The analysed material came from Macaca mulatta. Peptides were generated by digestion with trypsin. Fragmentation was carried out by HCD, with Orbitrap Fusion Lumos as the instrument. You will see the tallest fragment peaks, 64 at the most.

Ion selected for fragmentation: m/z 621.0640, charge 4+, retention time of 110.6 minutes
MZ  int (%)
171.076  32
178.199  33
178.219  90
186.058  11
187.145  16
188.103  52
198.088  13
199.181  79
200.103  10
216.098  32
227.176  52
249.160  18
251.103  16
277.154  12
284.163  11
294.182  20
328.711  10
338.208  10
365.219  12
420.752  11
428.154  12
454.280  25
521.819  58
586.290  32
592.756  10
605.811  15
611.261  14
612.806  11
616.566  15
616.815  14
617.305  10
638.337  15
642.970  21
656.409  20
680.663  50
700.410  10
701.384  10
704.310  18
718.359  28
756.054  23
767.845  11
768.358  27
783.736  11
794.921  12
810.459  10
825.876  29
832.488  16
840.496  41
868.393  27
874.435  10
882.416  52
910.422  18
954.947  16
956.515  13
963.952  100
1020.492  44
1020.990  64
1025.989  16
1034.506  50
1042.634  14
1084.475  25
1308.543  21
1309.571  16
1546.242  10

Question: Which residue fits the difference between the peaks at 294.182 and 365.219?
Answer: The separation is 71.037, consistent with alanine (A) at residue mass 71.037.

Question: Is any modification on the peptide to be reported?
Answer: Yes. Modification entry: carbamidomethylation on C17.

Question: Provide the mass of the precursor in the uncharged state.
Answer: That works out to 2480.227 Da: (m/z − 1.00728) × 4.

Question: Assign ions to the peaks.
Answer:
ion	m/z
a2	188.10
b2-H2O	198.09
internal LI-CO	199.18
b2	216.10
internal LI	227.18
y2-NH3	277.15
y2	294.18
y3	365.22
y10++	611.26
precursor-H2O++++	616.57
precursor-H2O++++ iso1	616.82
y5	638.34
y16+++	642.97
y17+++	680.66
b6-H2O	700.41
b6-NH3	701.38
y12++	704.31
y18+++	718.36
y19+++	756.05
y13++	768.36
y14++	825.88
y7	868.39
y15++	882.42
y16-H2O++	954.95
y16++	963.95
y17++	1020.49
y17++ iso1	1020.99
y11	1308.54

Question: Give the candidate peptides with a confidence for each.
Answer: NTLIIYLDKVSHSEDDC(cam)IAFK, probability 99%